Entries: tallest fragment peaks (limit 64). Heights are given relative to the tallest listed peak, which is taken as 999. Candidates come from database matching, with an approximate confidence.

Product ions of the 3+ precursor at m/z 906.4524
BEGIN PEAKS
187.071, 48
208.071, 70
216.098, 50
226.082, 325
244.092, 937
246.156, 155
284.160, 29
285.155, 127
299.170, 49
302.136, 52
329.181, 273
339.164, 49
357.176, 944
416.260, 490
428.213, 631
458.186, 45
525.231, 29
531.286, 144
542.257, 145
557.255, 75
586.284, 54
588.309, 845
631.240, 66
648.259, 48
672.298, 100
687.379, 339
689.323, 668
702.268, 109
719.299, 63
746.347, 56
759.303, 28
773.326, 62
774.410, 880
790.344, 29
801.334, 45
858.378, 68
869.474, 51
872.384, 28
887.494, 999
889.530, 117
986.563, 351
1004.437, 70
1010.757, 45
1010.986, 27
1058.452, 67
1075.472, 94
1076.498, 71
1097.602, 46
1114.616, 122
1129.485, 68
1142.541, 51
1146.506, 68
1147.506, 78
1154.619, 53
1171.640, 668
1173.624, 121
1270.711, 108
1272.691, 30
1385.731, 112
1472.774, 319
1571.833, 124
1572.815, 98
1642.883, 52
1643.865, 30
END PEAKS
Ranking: {"[Formyl]-SQIANFGEEAAVSDVGQVLSVGDGIAR": "90%"}
Backbone bonds with an ion: 22 of 26; Taxon: Caulobacter vibrioides; Observed mass: 2716.335 Da; Order taken from the database: S1-Q2, G24-I25, A26-R27
Labelled peaks: y2 246.156 | y4 416.260 | y5 531.286 | y6 588.309 | y7 687.379 | y8 774.410 | y9 887.494 | y10 986.563 | y11 1114.616 | y12 1171.640 | y13 1270.711 | y14 1385.731 | y15 1472.774 | y16 1571.833 | y17 1642.883 | b2 244.092 | b3 357.176 | b4 428.213 | b5 542.257 | b6 689.323 | b7 746.347 | b9 1004.437 | b10 1075.472 | b11 1146.506 | y9-H2O 869.474 | y11-NH3 1097.602 | y12-NH3 1154.619 | b2-H2O 226.082 | b3-H2O 339.164 | b5-NH3 525.231 | b6-NH3 672.298 | b10-NH3 1058.452 | b11-NH3 1129.485 | a2 216.098 | a3 329.181 | int(GE) 187.071 | int(VGQ) 285.155 | int(IAN) 299.170 | int(VSD) 302.136 | b11 iso1 1147.506

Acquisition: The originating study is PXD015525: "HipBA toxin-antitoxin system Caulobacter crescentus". The sample analysed here came from Caulobacter vibrioides NA1000. Sample details: strain: NA1000; material: cells; genotype: wild type; time: exponential phase; medium: PYE; extract: SCX fraction, IMAC phosphopeptide enrichment. The proteins underwent trypsin digestion. MS instrument: Q Exactive | fragmentation: HCD.